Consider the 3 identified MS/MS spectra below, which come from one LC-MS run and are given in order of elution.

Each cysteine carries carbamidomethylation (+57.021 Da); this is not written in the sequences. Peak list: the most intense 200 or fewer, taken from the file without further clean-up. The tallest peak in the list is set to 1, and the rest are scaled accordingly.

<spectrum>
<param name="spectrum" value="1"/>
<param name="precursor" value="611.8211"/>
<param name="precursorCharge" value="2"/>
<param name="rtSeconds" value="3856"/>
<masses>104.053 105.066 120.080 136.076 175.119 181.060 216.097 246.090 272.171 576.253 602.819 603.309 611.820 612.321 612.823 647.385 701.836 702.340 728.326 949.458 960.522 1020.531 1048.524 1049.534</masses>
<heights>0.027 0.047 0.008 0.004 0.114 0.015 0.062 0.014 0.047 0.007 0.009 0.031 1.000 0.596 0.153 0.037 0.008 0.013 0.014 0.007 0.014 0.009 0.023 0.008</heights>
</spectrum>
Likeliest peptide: MNSSRPYLVR
Conf.: 0.90
Formula: C52H87N17O15S
Precursor mass error: -1.0 ppm
Neutral mass: 1221.628 Da
Annotated peaks: imm M 104.05, imm Y 136.08, y1 175.12, b2 246.09, b5 576.25, parent-H2O(2+) 602.82, parent-NH3(2+) 603.31, parent(2+) 611.82, parent(2+)+i 612.32, parent(2+)+2i 612.82, y5 647.39, b8 949.46, y8-NH3 960.52, a9 1020.53, b9 1048.52, b9+i 1049.53

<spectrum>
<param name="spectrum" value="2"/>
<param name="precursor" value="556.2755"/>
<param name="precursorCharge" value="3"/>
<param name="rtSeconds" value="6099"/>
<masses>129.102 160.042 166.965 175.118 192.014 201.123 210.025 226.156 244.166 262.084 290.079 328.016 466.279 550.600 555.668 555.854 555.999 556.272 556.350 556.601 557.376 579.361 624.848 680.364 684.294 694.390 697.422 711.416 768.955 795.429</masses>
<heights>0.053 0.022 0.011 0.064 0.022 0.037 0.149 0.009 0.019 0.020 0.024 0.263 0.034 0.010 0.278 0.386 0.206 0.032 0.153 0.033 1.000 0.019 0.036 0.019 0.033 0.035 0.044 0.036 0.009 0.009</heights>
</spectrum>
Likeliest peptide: CEEPKDLTDLYKR
Conf.: 0.99
Formula: C71H115N19O25S
Precursor mass error: +0.9 ppm
Neutral mass: 1665.805 Da
Annotated peaks: y1 175.12, a2 262.08, b2 290.08, y3 466.28, parent-NH3(3+) 550.60, parent(3+) 556.27, y4 579.36, y10(2+) 624.85, y11-H2O(2+) 680.36, y5 694.39, y6 795.43

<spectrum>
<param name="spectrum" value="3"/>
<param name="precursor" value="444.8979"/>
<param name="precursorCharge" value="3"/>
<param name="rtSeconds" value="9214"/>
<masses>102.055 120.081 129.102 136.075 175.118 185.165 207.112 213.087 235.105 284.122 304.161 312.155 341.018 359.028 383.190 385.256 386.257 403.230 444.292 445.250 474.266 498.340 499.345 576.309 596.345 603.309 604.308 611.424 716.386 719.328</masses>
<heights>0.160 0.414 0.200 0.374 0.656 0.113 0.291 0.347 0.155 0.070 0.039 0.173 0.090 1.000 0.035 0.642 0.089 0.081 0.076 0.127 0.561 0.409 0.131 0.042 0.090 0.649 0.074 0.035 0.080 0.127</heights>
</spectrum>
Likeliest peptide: AYAPDVLEAVER
Conf.: 0.99
Formula: C59H93N15O20
Precursor mass error: -0.2 ppm
Neutral mass: 1331.672 Da
Annotated peaks: imm E 102.06, imm Y 136.08, y1 175.12, a2 207.11, internal PD 213.09, b2 235.11, internal APD 284.12, y2 304.16, internal PDV 312.16, internal APDV 383.19, y3 403.23, y4 474.27, y5 603.31, y5+i 604.31, y6 716.39

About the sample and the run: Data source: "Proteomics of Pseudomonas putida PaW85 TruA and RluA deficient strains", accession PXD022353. This one is from Pseudomonas putida KT2440. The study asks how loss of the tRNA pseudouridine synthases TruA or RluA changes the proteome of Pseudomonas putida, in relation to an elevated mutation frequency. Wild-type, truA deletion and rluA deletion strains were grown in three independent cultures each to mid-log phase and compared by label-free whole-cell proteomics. Experimental condition: strain: PaW85 (KT2440 isogenic); material: whole cells; genotype: truA deletion; medium: M9 glucose + casamino acids; time: mid-log phase. The protease used was trypsin. Analysis was carried out on LTQ Orbitrap XL.